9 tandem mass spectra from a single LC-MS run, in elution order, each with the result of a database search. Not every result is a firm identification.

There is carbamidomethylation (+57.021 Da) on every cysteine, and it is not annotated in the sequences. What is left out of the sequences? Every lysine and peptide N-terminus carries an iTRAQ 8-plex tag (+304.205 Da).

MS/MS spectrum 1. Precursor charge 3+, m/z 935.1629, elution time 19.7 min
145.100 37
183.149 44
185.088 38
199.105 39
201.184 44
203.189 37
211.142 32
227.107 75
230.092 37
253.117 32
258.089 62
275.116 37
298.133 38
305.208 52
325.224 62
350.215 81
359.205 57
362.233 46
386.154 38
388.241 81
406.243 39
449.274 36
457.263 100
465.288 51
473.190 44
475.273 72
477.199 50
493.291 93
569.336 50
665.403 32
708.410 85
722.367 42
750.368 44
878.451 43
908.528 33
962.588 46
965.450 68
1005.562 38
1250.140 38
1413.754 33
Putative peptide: TSPCQSPTAPEYSAPSLPIRPSR (possible)
Explained peaks: 359.205 y3 | 475.273 b2-H2O | 477.199 int PEYS | 493.291 b2 | 708.410 y6-NH3 | 750.368 b4 | 878.451 b5 | 908.528 y8-NH3 | 965.450 b6

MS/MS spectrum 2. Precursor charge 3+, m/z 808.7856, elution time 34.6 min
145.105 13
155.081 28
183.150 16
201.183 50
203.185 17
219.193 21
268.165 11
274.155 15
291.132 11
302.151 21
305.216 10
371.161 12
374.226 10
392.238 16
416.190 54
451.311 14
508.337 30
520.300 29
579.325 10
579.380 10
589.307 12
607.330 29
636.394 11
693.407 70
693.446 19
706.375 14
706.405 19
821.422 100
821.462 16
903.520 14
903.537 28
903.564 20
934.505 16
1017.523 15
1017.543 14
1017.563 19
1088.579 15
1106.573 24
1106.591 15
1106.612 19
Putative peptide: SQSVDITAPGFNPLGGAGK (confident)
Modifications: only the fixed ones
Chemical formula: C93[13C]14H174N28[15N]2O33
Protein: Oxidation resistance protein 1 (Oxr1, A0A8I6A1T7)
Explained peaks: 155.081 int PG | 268.165 int PLG | 392.238 b1 | 416.190 int PGFN | 451.311 y1 | 508.337 y2 | 520.300 b2 | 579.325 a3 | 579.380 y3 | 607.330 b3 | 636.394 y4 | 693.407 y5 | 706.405 b4 | 821.422 b5 | 903.564 y7 | 934.505 b6 | 1017.543 b7-H2O | 1088.579 b8-H2O | 1106.591 b8

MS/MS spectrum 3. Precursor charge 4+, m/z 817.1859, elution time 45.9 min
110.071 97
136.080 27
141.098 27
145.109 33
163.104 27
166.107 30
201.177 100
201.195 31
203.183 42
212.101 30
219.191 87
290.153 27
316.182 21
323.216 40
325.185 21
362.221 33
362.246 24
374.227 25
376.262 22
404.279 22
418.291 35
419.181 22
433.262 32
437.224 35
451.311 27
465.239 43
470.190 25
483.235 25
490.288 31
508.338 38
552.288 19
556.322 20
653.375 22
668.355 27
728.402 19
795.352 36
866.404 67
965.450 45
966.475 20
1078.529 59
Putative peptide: CSNEAVLVATFHPTDPNLLITCGK (probable)
Modifications: only the fixed ones
Chemical formula: C129[13C]14H233N37[15N]2O43S2
Protein: Echinoderm microtubule-associated protein-like 2 (Eml2, Q6P6T4)
Explained peaks: 110.071 immonium H | 325.185 int PNL | 451.311 y1 | 465.239 b1 | 508.338 y2 | 668.355 y3 | 795.352 b4 | 866.404 b5 | 965.450 b6 | 1078.529 b7

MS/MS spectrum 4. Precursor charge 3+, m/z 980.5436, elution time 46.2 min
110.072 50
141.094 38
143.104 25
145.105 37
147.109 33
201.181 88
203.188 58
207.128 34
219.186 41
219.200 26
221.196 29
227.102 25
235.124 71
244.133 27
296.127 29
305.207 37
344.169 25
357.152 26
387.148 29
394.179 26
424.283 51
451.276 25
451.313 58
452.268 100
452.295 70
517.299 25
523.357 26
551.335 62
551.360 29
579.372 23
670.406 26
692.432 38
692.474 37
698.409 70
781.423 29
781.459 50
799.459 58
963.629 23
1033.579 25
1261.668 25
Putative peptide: FVFTPHVEPECLSESAILQK (probable)
Modifications: only the fixed ones
Chemical formula: C120[13C]14H211N31[15N]2O38S
Protein: Fatty acid synthase (Fasn, P12785)
Explained peaks: 110.072 immonium H | 424.283 a1 | 451.313 y1 | 517.299 b6(2+) | 523.357 a2 | 551.360 b2 | 579.372 y2 | 692.474 y3 | 698.409 b3 | 781.459 b4-H2O | 799.459 b4 | 963.629 y6 | 1033.579 b6 | 1261.668 b8

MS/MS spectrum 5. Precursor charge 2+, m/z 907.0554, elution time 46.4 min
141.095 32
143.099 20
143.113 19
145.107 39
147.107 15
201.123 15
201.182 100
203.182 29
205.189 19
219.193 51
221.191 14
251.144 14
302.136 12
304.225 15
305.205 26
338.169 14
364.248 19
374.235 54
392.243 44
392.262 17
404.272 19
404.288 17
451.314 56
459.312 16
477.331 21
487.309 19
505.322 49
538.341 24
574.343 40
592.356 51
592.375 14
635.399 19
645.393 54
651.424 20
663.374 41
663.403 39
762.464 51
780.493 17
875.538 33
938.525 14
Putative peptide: SLSAVLSAELSK (confident)
Modifications: only the fixed ones
Chemical formula: C66[13C]14H141N19[15N]2O25
Protein: Reticulon-4 (Rtn4, Q9JK11)
Explained peaks: 201.123 int LS | 364.248 a1 | 392.243 b1 | 451.314 y1 | 477.331 a2 | 487.309 b2-H2O | 505.322 b2 | 538.341 y2 | 574.343 b3-H2O | 592.356 b3 | 635.399 a4 | 645.393 b4-H2O | 651.424 y3 | 663.403 b4 | 762.464 b5 | 875.538 b6 | 938.525 y6

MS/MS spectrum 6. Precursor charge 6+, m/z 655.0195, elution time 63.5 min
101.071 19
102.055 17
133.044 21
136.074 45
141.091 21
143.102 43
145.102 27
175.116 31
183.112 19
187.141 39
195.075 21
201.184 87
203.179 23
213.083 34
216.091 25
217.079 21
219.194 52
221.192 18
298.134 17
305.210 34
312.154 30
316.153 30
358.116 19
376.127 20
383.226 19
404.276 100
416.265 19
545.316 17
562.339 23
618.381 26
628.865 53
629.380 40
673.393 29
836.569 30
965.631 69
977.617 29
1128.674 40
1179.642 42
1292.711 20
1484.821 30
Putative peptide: VKEYQVETIVDTLCTNMLSDKEQLR (probable)
Modifications: only the fixed ones
Chemical formula: C149[13C]21H286N43[15N]3O54S2
Protein: Cullin-associated NEDD8-dissociated protein 1 (Cand1, P97536)
Explained peaks: 101.071 immonium Q | 102.055 immonium E | 136.074 immonium Y | 175.116 y1 | 305.210 intact tag | 358.116 int CTN-H2O | 376.127 int CTN | 404.276 b1 | 416.265 y3 | 628.865 b5(2+) | 836.569 b2 | 965.631 b3 | 977.617 y5 | 1128.674 b4 | 1179.642 y7 | 1292.711 y8 | 1484.821 b7

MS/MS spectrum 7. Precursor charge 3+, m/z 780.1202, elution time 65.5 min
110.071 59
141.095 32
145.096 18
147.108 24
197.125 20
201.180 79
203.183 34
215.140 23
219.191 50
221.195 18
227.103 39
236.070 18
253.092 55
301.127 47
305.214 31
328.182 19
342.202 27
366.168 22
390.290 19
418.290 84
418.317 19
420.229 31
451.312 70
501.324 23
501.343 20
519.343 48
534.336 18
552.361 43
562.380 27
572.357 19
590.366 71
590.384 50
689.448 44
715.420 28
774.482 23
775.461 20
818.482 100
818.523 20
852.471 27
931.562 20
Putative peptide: LTAVELVDILDHYTK (confident)
Modifications: only the fixed ones
Chemical formula: C93[13C]14H176N24[15N]2O31
Protein: 2-hydroxyacylsphingosine 1-beta-galactosyltransferase (Ugt8, Q09426)
Explained peaks: 110.071 immonium H | 253.092 int DH | 301.127 int HY | 328.182 int LVD | 390.290 a1 | 418.290 b1 | 451.312 y1 | 501.324 b2-H2O | 519.343 b2 | 552.361 y2 | 562.380 a3 | 572.357 b3-H2O | 590.384 b3 | 689.448 b4 | 715.420 y3 | 818.482 b5 | 852.471 y4 | 931.562 b6

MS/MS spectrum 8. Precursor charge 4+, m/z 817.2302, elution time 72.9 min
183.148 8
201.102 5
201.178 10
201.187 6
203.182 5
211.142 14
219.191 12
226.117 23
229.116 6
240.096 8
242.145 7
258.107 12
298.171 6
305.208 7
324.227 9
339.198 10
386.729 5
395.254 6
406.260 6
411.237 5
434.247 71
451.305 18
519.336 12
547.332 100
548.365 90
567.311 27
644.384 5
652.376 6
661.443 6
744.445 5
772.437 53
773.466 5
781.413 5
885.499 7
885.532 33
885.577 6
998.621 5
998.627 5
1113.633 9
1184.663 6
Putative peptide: EIPQLLDAAASPLIAEQEVLQALPK (probable)
Modifications: only the fixed ones
Chemical formula: C134[13C]14H249N35[15N]2O44
Explained peaks: 183.148 int IP-CO | 211.142 int IP | 226.117 int PQ | 229.116 int LD | 240.096 int EQ-H2O | 242.145 int QL | 258.107 int EQ | 298.171 int SPL | 305.208 intact tag | 339.198 int IPQ | 406.260 a1 | 434.247 b1 | 451.305 y1 | 519.336 a2 | 547.332 b2 | 548.365 y2 | 644.384 b3 | 661.443 y3 | 744.445 a4 | 772.437 b4 | 885.532 b5 | 998.621 b6 | 1113.633 b7 | 1184.663 b8

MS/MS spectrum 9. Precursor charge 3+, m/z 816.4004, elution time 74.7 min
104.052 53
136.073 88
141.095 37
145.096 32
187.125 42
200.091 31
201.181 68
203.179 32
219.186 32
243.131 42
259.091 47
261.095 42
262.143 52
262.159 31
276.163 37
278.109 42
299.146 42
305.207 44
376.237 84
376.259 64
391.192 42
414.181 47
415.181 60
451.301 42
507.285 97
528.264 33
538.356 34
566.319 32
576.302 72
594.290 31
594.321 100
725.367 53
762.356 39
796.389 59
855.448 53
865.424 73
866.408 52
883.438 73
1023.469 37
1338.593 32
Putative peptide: AMSMASILTNTMEELEESR (probable)
Modifications: only the fixed ones
Chemical formula: C93[13C]7H171N26[15N]O37S3
Explained peaks: 104.052 immonium M | 391.192 y3 | 507.285 b2 | 566.319 a3 | 576.302 b3-H2O | 594.321 b3 | 725.367 b4 | 762.356 y6 | 796.389 b5 | 865.424 b6-H2O | 883.438 b6 | 1338.593 y11

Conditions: The biological material was derived from Rattus norvegicus. Protease: trypsin. Tandem mass spectra were obtained on TripleTOF 5600.